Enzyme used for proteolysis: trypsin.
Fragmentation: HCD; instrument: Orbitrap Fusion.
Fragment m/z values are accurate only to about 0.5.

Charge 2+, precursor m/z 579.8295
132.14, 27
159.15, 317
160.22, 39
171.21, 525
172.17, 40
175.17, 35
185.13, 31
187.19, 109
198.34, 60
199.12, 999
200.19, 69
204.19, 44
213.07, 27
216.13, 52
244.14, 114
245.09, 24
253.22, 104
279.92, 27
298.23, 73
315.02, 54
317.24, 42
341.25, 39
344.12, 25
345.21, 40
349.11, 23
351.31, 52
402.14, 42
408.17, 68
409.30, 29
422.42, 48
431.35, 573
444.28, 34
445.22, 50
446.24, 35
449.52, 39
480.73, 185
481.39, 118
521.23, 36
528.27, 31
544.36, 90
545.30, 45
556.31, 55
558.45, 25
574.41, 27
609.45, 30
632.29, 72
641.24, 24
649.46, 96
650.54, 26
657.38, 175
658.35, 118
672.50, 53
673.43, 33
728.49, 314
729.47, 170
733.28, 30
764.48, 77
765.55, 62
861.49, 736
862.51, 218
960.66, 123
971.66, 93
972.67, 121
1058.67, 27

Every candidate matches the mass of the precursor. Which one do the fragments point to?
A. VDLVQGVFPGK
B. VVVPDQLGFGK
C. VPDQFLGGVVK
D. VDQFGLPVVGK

B
Count of matched b and y ions: 1 for A, 12 for B, 3 for C and 2 for D.

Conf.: 99%
Ions assigned: a2 (171.21), y2-17 (187.19), b2 (199.12), y2 (204.19), b3 (298.23), y3 (351.31), y4 (408.17), y8^2 (431.35), y9^2 (480.73), y6-17 (632.29), y6 (649.46), y6 M+1 (650.54), y7 (764.48), y8 (861.49), y8 M+1 (862.51), y9 (960.66)